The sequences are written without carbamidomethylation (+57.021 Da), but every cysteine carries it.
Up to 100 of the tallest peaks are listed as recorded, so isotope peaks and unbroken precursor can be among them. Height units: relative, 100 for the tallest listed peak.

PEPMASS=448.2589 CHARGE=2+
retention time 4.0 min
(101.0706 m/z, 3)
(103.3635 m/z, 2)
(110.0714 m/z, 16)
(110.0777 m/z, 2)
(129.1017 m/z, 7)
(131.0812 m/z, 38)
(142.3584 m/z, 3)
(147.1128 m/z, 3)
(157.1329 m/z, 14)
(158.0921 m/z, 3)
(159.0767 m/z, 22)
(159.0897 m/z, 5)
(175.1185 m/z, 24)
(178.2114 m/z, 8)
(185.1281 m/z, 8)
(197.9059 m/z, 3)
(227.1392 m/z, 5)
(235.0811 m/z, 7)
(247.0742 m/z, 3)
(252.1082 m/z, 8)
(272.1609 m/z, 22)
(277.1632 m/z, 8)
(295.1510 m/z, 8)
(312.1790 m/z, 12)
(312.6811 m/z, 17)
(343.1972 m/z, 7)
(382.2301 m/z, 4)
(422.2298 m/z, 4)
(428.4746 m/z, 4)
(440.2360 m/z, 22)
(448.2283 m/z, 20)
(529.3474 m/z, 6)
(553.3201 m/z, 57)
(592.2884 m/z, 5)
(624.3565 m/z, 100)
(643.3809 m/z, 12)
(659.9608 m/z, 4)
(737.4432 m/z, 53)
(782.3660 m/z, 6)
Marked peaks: y1 +R (175.12), y2 +H (312.18), y3 +Q (440.24), y4 +L (553.32), y4++ (277.16), y5 +A (624.36), y5++ (312.68), y6 +L (737.44), b2 +SA (159.08), b3 +L (272.16), b4 +A (343.20), y1-NH3 (158.09), y2-NH3 (295.15), a2 (131.08), int. AL-CO (157.13), int. AL (185.13), imm. Q (101.07), imm. H (110.07)
Plausible peptides:
- SALALQHR	90%
Share of listed intensity explained: 78%
Backbone bonds with an ion: 6 of 7
Residues whose order the peaks leave open: S1-A2

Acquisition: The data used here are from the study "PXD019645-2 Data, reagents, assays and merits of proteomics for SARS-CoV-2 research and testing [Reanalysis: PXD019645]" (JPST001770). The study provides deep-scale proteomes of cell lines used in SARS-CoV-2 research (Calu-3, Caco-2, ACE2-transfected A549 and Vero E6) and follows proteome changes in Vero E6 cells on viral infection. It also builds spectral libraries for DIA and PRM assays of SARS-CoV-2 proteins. Digestion: trypsin. Acquisition was done on Orbitrap Fusion Lumos.